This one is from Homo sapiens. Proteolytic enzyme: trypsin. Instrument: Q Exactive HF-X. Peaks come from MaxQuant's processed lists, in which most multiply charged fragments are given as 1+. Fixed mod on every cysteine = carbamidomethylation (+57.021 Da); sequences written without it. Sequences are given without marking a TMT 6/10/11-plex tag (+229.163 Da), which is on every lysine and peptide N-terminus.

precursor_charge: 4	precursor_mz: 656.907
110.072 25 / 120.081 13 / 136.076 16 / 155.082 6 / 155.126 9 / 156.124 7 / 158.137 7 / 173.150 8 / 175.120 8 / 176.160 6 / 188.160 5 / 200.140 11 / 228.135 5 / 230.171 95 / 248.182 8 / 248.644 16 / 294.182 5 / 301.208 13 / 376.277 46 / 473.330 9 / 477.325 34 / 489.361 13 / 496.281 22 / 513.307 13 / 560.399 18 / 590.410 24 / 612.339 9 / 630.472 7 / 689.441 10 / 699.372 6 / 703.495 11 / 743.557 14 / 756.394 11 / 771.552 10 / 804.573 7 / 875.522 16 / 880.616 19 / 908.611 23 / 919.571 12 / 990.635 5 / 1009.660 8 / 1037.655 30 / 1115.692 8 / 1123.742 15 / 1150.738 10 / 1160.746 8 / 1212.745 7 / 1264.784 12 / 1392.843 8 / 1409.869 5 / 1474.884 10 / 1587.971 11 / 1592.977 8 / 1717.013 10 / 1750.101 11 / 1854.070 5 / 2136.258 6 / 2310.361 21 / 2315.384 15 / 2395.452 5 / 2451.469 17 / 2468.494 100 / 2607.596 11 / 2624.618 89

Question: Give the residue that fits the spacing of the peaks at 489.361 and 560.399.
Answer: The gap is 71.038, which matches alanine (A), residue mass 71.037.

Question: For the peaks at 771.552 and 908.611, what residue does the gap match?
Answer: Observed difference: 137.059. Matching residue: histidine (H). Residue mass: 137.059.

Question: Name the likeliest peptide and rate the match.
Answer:
#1 AKLHELNQKWEALK: 0.99

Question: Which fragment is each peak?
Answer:
- Imm-H, 110.072
- cleaved tag, 230.171
- b1+, 301.208
- y1+, 376.277
- y2+, 489.361
- y3+, 560.399
- a2+, 630.472
- y4+, 689.441
- a3+, 743.557
- b3+, 771.552
- y5+, 875.522
- a4+, 880.616
- b4+, 908.611
- a5+, 1009.660
- b5+, 1037.655
- b6+, 1150.738
- b7+, 1264.784
- b8+, 1392.843
- y8+, 1474.884
- y9+, 1587.971
- y10+, 1717.013
- b9+, 1750.101
- y11+, 1854.070
- b12+, 2136.258
- p+, 2624.618

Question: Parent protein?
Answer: Spectrin alpha chain, non-erythrocytic 1 (SPTAN1, Q13813), residues 863 to 876.

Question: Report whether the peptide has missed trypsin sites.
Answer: 2 (after K2 and K9).

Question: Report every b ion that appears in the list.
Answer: b1, b3, b4, b5, b6, b7, b8, b9 and b12.

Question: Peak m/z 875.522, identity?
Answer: m/z 875.522 is assigned as y5+, that is, the last 5 residues (WEALK), charge 1+.